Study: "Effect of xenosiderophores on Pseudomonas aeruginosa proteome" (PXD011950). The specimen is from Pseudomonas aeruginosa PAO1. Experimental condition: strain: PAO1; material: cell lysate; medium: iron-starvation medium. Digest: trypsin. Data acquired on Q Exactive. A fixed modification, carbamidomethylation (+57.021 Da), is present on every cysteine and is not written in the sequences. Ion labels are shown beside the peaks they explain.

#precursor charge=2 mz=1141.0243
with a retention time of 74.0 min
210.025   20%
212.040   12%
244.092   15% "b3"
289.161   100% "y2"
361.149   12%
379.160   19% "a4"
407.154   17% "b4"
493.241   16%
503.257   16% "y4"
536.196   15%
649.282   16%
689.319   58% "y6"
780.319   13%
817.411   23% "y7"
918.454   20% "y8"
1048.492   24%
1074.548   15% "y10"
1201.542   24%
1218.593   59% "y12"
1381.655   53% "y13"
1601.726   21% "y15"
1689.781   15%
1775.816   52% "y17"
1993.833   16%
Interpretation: ADGYVSSGYYGSGVTKGEVDNR
P(correct): 99%
Other contenders: -
Mods: none | Formula: C97H145N27O37 | Monoisotopic mass: 2280.0295 Da | Mass error: +2.0 ppm | Explained intensity: 72% | Backbone bonds with an ion: 12 of 21 | Source protein: Anaerobically-induced outer membrane porin OprE (oprE, G3XDA5) | Location: 284-305 | Species: Pseudomonas aeruginosa